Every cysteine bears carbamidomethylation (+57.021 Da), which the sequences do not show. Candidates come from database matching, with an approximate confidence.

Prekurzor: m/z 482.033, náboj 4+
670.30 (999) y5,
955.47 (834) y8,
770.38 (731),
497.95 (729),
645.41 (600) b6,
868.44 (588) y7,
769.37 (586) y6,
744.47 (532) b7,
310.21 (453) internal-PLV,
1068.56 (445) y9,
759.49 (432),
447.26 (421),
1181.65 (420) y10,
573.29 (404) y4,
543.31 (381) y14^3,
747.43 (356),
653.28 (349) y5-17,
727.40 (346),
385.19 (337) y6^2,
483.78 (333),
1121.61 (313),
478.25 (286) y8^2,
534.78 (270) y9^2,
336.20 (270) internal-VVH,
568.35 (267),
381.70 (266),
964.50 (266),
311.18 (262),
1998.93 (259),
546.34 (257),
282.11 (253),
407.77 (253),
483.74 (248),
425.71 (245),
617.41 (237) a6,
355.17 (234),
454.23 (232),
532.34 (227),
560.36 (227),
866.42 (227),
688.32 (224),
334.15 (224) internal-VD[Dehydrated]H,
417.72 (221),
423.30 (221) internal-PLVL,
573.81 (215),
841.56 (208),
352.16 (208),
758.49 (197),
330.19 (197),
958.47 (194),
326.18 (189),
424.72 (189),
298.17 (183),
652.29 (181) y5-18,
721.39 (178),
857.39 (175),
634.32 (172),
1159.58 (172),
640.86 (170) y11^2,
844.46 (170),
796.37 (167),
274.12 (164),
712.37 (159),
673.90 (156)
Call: VVVHPLVLLSVVD[Dehydrated]HFNR - 0.90
Modified residues: dehydration on D13
Chemical formula: C91H145N25O21
Monoisotopic mass: 1924.1047 Da
Explained intensity: 44%
Backbone bonds with an ion: 9 of 16
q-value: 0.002

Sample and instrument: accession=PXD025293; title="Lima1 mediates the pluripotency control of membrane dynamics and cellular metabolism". The sample is from Mus musculus. Sample details: treatment: proximity-dependent biotinylation of Lima1 interactors; extract: anti-biotin antibody enrichment of biotinylated peptides. The enzyme used for digestion was trypsin. The peptides were measured on timsTOF Pro. Processing: isotope clusters collapsed and converted to charge 1; other peaks left as measured.